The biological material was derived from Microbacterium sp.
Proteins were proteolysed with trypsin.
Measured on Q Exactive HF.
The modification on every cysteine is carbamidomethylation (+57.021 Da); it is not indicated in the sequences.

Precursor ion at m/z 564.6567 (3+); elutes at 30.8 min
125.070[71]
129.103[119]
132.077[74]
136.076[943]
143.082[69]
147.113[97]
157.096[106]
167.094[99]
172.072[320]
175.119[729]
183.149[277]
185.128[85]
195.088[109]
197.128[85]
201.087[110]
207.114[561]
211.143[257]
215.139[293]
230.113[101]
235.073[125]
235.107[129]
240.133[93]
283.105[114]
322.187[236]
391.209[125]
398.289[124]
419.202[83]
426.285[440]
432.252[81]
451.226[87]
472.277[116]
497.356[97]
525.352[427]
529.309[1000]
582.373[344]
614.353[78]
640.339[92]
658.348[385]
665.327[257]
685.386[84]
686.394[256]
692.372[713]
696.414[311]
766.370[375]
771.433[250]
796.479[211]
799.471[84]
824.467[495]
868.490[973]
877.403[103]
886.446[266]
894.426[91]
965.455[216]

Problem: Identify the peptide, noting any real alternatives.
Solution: RVAVVGNQPLEPSAVR
P(correct): 99%

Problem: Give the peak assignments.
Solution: 175.119 y1 | 432.252 y4 | 529.309 y5 | 658.348 y6 | 771.433 y7 | 868.490 y8 | 426.285 b4 | 525.352 b5 | 582.373 b6 | 696.414 b7 | 824.467 b8 | 640.339 y6-H2O | 398.289 a4 | 497.356 a5 | 796.479 a8 | 129.103 internal VG-CO | 157.096 internal VG | 172.072 internal GN | 183.149 internal PL-CO | 211.143 internal PL
Another precursor seems to contribute: YAQTVDEFR [z=2] - 235.107 b2 | 322.187 y2 | 451.226 y3 | 665.327 y5 | 766.370 y6 | 894.426 y7